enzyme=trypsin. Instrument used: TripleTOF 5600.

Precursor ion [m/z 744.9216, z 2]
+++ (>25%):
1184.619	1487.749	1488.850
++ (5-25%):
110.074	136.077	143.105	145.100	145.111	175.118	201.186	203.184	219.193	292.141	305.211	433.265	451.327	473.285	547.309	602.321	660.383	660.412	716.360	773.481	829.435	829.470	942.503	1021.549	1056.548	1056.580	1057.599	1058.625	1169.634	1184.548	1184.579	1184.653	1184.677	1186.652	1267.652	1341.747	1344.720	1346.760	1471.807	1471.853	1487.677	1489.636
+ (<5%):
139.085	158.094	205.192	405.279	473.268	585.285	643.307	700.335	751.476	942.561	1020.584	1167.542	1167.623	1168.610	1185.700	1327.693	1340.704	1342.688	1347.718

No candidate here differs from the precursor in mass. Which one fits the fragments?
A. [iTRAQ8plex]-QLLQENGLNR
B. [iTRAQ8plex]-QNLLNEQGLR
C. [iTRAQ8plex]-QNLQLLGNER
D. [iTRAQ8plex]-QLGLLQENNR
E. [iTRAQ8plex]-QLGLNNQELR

(B)

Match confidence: very high, 99%
Labelled peaks:
158.094 → y1-NH3+
175.118 → y1+
305.211 → cleaved tag
405.279 → a1+
433.265 → b1+
473.285 → y4+
547.309 → b2+
585.285 → y5-NH3+
602.321 → y5+
660.383 → b3+
716.360 → y6+
773.481 → b4+
829.435 → y7+
1056.580 → y9+
1184.619 → b8-NH3+